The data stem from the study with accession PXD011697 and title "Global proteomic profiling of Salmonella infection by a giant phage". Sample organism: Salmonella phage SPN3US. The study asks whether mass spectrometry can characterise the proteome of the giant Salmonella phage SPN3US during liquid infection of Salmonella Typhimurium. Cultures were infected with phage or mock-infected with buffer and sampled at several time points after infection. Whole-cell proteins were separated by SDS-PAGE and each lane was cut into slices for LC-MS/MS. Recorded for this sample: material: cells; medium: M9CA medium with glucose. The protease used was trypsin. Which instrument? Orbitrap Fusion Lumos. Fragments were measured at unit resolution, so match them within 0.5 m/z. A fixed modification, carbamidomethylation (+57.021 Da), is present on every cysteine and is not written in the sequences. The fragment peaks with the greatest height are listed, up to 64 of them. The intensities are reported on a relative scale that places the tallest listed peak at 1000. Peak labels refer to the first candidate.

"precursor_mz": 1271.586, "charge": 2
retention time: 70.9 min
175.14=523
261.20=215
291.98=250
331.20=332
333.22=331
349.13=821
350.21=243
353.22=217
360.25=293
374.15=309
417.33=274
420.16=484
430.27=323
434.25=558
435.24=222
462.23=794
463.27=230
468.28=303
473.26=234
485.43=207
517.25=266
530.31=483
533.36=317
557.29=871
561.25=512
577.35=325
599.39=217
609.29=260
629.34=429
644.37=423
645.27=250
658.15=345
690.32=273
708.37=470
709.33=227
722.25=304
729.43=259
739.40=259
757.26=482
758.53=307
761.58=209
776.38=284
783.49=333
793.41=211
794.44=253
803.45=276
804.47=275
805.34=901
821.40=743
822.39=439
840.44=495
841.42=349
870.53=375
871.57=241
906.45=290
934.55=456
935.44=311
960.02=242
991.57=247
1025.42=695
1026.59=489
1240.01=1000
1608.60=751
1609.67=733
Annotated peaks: y1 (175.14), y3 (333.22), y4 (420.16), y5 (557.29), y7 (783.49), y8 (840.44), y10 (1025.42), y15 (1608.60), y15²⁺ (805.34), y18²⁺ (991.57), b2 (291.98), b3 (349.13), b4 (462.23), b5 (561.25), b6 (708.37), b7 (821.40), b8 (934.55), b3-H2O (331.20), b6-H2O (690.32), b7-H2O (803.45), a4 (434.25), a7 (793.41), a8 (906.45), b3 isotope (350.21), b4 isotope (463.27), b6 isotope (709.33), b7 isotope (822.39), b8 isotope (935.44), y10 isotope (1026.59), y15 isotope (1609.67)
Assignment: MCGLVM(ox)LLPHGYEGQGPEHSSAR (very high, 99%)
Modifications: oxidation on M6 | Monoisotopic mass: 2541.1563 Da | Matched intensity: 57% | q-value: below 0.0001 | Order taken from the database: M1-C2, P9-E13, G14-Q15, P17-E18, S21-A22